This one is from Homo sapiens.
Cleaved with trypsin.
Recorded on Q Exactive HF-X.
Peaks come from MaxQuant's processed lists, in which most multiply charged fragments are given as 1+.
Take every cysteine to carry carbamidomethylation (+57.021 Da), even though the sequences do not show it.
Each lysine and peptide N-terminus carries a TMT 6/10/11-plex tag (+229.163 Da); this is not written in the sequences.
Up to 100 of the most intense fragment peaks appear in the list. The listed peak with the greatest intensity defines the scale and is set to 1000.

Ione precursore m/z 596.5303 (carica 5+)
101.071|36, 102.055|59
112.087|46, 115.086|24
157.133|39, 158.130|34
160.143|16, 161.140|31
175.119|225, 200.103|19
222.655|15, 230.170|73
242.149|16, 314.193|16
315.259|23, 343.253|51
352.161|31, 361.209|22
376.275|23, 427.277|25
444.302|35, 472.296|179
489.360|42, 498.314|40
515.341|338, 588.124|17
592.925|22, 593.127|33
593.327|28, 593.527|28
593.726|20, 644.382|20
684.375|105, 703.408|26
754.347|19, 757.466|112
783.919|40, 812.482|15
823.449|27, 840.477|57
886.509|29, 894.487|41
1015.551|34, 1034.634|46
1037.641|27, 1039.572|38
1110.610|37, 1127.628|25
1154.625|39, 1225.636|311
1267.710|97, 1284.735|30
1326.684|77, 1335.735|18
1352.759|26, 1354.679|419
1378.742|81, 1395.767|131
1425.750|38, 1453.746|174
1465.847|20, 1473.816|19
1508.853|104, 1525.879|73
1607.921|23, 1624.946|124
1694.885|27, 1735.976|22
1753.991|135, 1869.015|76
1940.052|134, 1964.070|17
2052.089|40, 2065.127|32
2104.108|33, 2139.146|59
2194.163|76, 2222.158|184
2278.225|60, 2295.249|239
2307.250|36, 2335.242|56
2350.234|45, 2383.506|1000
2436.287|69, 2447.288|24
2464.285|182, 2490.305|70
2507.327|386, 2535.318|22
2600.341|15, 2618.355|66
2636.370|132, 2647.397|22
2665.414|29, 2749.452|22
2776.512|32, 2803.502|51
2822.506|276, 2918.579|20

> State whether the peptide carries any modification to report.
Nope.

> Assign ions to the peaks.
Q immonium (101.071), E immonium (102.055), R-17 immonium (112.087), y1 (175.119), internal-AQ (200.103), y3^2 (222.655), cleaved tag (230.170), internal-LQ (242.149), y2-17 (314.193), a1 (315.259), b1 (343.253), y3-17 (427.277), y3 (444.302), b2 (472.296), y4-17 (498.314), y4 (515.341), precursor-18^5 (592.925), precursor-17^5 (593.127), precursor-17^5+i (593.327), precursor-17^5+2i (593.527), precursor-17^5+3i (593.726), y5 (644.382), b4 (684.375), y6 (757.466), b12^2 (783.919), a5 (812.482), b5-17 (823.449), b5 (840.477), y7 (886.509), b6-17 (894.487), y8 (1015.551), b7 (1039.572), b8 (1110.610), y9-17 (1154.625), b9 (1225.636), y10-17 (1267.710), y10 (1284.735), a10 (1326.684), b10 (1354.679), y11-17 (1395.767), a11 (1425.750), b11 (1453.746), y12-17 (1508.853), y12 (1525.879), y13-17 (1607.921), y13 (1624.946), b13 (1694.885), y14-18 (1735.976), y14 (1753.991), y15 (1869.015), y16 (1940.052), b15 (1964.070), y18 (2139.146), a17 (2194.163), b17 (2222.158), y19-17 (2278.225), y19 (2295.249), a18 (2307.250), b18 (2335.242), a19 (2436.287), b19 (2464.285), y21-17 (2490.305), y21 (2507.327), b20 (2535.318), y22-18 (2618.355), y22 (2636.370)

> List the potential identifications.
IEPDRAQADEVLQLREELEALRR
Confidence: very strong, 99%